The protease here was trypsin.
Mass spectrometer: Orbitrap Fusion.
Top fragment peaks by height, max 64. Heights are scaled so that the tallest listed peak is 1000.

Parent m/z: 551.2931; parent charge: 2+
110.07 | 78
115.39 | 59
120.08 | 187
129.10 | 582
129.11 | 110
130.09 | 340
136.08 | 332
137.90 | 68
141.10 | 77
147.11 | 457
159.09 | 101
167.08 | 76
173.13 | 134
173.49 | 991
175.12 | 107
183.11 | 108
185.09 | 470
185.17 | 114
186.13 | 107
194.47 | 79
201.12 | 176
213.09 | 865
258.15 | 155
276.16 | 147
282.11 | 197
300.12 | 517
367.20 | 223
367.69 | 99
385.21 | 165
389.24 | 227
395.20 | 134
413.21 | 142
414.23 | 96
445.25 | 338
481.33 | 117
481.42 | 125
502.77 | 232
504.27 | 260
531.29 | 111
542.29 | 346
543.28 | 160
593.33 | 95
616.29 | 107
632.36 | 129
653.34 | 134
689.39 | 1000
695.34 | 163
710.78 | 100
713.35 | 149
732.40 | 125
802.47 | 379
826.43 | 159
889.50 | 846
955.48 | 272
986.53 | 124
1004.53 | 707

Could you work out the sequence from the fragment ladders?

The precursor sits at m/z 551.2931 with charge 2+, so the neutral mass is 1100.572 Da.

y series, read from the C-terminus, beginning at water plus a proton (19.018):
y1 147.11: +128.09 = K
y2 276.16: +129.05 = E
y3 389.24: +113.08 = L/I
y4 504.27: +115.03 = D
y5 632.36: +128.09 = K
y6 689.39: +57.03 = G
y7 802.47: +113.08 = L/I
y8 889.50: +87.03 = S
y9 1004.53: +115.03 = D
Spacing between the final y ion and MH+: 97.05 = P

b series, N-terminal end first, starting from the mass of a proton (1.007):
b2 213.09: +212.08 = perhaps D + P (order unknown)
b3 300.12: +87.03 = S
b4 413.21: +113.09 = L/I
b 713.35: +300.14 = perhaps H + Y, or N + W (order unknown)
b 826.43: +113.08 = L/I
b 955.48: +129.05 = E
Last b ion to MH+ minus water: 128.09 = K

Peptide matched to the spectrum: PDSIGKDIEK, computed mass 1100.571 Da. These steps cannot tell L from I.

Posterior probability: 0.99
Ion assignments: y1-H2O 129.10, y1-NH3 130.09, y1 147.11, internal SI-CO 173.13, internal SI-H2O 183.11, a2 185.09, internal GK 186.13, internal SI 201.12, b2 213.09, y2-H2O 258.15, y2 276.16, b3-H2O 282.11, b3 300.12, a4 385.21, y3 389.24, b4-H2O 395.20, b4 413.21, internal IGKD 414.23, y8^2 445.25, y9^2 502.77, y4 504.27, precursor-H2O^2 542.29, y5 632.36, y6 689.39, b7-H2O 695.34, b7 713.35, y7 802.47, b8 826.43, y8 889.50, b9 955.48, y9-H2O 986.53, y9 1004.53